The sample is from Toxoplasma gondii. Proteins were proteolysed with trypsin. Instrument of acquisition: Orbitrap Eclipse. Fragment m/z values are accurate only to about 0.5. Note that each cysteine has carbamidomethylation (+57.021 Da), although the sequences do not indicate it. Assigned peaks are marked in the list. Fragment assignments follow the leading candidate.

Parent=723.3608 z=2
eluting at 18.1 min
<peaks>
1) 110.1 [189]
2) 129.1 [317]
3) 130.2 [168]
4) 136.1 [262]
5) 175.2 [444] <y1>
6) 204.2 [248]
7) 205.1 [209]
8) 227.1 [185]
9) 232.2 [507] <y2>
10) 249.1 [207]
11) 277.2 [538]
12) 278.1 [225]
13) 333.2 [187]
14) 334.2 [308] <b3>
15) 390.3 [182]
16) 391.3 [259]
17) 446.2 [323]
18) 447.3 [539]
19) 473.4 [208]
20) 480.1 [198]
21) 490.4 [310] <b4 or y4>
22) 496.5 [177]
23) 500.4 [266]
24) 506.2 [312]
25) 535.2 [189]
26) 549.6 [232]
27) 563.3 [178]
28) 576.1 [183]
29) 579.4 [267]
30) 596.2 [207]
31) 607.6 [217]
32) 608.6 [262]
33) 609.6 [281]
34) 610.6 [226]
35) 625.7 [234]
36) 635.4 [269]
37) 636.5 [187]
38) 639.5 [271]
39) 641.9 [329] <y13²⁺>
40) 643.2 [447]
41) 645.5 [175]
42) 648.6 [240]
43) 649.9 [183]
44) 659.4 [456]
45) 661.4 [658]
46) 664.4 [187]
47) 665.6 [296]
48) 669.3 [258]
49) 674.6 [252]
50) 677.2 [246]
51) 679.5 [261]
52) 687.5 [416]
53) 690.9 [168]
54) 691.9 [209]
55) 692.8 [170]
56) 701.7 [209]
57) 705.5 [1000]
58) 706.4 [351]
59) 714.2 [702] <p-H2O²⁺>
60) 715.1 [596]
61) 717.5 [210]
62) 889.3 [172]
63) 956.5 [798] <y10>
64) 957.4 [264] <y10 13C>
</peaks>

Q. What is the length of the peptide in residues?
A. The peptide has 14 residues.

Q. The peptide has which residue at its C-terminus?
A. Arginine, written R.

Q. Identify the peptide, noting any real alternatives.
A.
1. YGIRPGSGPAEEGR | 99%

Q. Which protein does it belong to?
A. CDK5 regulatory subunit-associated protein 3 (TGME49_310630, A0A125YLY1), residues 175 to 188.

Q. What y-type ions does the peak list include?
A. y1, y2, y10 and y13.

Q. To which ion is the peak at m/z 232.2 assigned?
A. m/z 232.2 is assigned as y2, that is, the last 2 residues (GR), charge 1+.

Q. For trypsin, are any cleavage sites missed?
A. Zero missed sites.